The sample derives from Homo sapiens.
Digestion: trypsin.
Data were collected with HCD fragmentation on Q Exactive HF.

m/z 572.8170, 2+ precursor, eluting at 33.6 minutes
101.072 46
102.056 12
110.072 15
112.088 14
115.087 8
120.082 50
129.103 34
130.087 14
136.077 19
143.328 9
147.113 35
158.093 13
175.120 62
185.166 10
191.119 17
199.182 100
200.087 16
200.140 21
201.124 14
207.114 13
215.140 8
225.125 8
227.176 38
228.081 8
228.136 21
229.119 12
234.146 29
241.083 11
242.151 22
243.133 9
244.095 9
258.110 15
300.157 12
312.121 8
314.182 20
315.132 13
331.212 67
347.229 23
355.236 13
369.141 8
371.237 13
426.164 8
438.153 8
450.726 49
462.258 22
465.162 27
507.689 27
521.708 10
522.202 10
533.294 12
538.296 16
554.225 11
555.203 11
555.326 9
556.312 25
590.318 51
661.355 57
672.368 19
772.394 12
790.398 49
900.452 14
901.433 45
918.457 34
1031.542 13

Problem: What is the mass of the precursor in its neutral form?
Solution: That works out to 1143.619 Da: (m/z − 1.00728) × 2.

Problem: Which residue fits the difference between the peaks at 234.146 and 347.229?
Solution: Spacing 113.083 -> leucine or isoleucine (L/I), residue mass 113.084.

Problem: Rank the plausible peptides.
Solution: ILQEAGADISK, 99%

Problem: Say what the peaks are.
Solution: 101.072 = imm. Q | 102.056 = imm. E | 129.103 = y1-H2O | 130.087 = y1-NH3 | 147.113 = y1 | 199.182 = a2 | 201.124 = internal IS | 227.176 = b2 | 229.119 = internal DI | 234.146 = y2 | 242.151 = internal LQ | 244.095 = internal GAD | 258.110 = internal QE | 300.157 = internal ADI | 315.132 = internal AGAD | 347.229 = y3 | 355.236 = b3 | 450.726 = y9-H2O++ | 462.258 = y4 | 533.294 = y5 | 590.318 = y6 | 661.355 = y7 | 772.394 = y8-H2O | 790.398 = y8 | 900.452 = y9-H2O | 901.433 = y9-NH3 | 918.457 = y9 | 1031.542 = y10